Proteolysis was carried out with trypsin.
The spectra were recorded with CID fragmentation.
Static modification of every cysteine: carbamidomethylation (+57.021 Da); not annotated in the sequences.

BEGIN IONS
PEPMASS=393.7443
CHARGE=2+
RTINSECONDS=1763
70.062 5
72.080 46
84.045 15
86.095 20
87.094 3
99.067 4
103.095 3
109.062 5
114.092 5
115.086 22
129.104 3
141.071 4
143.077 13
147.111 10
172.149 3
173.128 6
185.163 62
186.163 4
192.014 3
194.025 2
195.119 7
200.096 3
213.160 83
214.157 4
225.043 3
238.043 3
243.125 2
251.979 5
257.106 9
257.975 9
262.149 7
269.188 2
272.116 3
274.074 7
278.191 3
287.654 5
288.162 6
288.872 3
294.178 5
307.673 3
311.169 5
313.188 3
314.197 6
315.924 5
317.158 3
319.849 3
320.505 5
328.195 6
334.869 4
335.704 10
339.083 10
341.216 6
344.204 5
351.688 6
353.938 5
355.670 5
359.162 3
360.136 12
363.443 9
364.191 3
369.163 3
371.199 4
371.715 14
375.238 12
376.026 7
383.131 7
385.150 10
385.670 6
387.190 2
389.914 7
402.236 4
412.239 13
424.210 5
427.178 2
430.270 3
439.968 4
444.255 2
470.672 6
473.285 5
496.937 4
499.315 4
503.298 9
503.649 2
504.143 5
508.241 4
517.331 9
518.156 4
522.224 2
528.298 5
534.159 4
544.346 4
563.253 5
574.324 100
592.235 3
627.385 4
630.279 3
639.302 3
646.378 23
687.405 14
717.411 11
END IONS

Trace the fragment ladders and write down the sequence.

The precursor is at m/z 393.7443, its charge is 2+, and its neutral mass is 785.474 Da.

The y series is read from the C-terminus and starts from water plus a proton (19.018):
y2 262.149: +243.131 = maybe D + K, or R + S; order not shown
y3 375.238: +113.089 = L/I
y4 503.298: +128.060 = Q
y5 574.324: +71.026 = A
y6 687.405: +113.081 = L/I
From the last y ion to the intact peptide (MH+): 99.08 = V

The steps fix VLAQL[243.131], where a mass stands for residues that they leave open. Leu and Ile weigh the same, so both are written L.

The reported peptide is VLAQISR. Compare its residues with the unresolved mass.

243.131 = SR (calculated 243.133)
The whole peptide comes to 785.476 Da, against 785.474 measured.

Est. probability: 95%
Annotation: {"y2": 262.149, "y3": 375.238, "y4": 503.298, "y5": 574.324, "y6": 687.405, "b2": 213.160, "y6-NH3++": 335.704, "a2": 185.163, "int LAQ": 313.188, "immonium V": 72.080, "immonium Q-NH3": 84.045, "immonium L/I": 86.095}